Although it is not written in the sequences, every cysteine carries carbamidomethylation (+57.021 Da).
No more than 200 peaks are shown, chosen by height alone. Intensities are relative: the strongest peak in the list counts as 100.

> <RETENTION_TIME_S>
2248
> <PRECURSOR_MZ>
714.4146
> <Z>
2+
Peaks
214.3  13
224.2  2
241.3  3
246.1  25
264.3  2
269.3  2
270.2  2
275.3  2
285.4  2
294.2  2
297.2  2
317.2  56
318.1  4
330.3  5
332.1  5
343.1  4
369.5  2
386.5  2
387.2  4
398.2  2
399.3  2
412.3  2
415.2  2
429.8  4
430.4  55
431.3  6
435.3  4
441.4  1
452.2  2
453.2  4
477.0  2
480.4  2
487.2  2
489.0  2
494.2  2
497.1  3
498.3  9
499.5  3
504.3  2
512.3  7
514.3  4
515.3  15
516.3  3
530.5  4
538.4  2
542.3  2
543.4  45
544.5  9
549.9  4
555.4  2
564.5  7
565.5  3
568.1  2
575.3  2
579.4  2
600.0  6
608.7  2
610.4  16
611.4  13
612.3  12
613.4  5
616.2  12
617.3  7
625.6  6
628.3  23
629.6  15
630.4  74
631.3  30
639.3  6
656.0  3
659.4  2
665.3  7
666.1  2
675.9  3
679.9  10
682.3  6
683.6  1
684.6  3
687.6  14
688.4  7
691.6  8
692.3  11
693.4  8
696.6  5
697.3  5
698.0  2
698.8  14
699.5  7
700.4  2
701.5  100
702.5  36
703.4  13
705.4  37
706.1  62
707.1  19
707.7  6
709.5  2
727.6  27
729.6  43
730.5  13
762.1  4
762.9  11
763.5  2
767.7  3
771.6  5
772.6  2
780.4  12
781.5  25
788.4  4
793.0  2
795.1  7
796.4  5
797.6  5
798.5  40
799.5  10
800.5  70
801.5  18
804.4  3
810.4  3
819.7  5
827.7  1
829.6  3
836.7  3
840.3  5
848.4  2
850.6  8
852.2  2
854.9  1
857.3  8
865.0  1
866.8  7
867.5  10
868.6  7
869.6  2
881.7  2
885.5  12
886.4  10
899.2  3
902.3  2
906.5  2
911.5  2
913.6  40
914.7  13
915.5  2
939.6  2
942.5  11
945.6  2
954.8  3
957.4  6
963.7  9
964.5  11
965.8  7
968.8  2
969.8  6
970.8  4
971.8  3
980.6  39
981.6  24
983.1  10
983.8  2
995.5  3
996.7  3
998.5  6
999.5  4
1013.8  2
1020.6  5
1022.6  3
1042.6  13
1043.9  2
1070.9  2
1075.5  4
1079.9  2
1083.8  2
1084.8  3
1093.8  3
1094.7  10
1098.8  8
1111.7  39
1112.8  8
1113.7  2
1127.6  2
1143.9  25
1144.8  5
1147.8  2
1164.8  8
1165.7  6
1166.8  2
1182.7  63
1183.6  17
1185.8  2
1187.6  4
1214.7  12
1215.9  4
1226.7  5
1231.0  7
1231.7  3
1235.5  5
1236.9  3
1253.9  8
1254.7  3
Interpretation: VNATELVASIIAAR (99%)
Modifications: none | Elemental formula: C62H110N18O20 | Monoisotopic mass: 1426.8144 Da | Intensity explained: 59% | Order not shown by the fragments: V1-N2
Matched peaks: 246.1 [y2] | 317.2 [y3] | 430.4 [y4] | 431.3 [y4 13C] | 498.3 [b5-NH3] | 515.3 [b5] | 516.3 [b5 13C] | 543.4 [y5] | 544.5 [y5 13C] | 610.4 [b6-H2O] | 628.3 [b6] | 630.4 [y6] | 631.3 [y6 13C] | 701.5 [y7] | 702.5 [y7 13C] | 705.4 [parent-H2O^2+] | 727.6 [b7] | 780.4 [b8-H2O] | 781.5 [b8-NH3] | 798.5 [b8] | 799.5 [b8 13C] | 800.5 [y8] | 801.5 [y8 13C] | 867.5 [b9-H2O] | 868.6 [b9-H2O 13C] | 885.5 [b9] | 913.6 [y9] | 914.7 [y9 13C] | 980.6 [b10-H2O] | 981.6 [b10-H2O 13C] | 998.5 [b10] | 999.5 [b10 13C] | 1042.6 [y10] | 1094.7 [b11-NH3] | 1111.7 [b11] | 1112.8 [b11 13C] | 1143.9 [y11] | 1144.8 [y11 13C] | 1164.8 [b12-H2O] | 1182.7 [b12] | 1183.6 [b12 13C] | 1214.7 [y12] | 1215.9 [y12 13C] | 1253.9 [b13] | 1254.7 [b13 13C]

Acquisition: Species of origin: Eubacterium limosum. The protease used was trypsin. The experiment used Orbitrap Fusion as its mass spectrometer. MS2 resolution: low (0.5 m/z tolerance).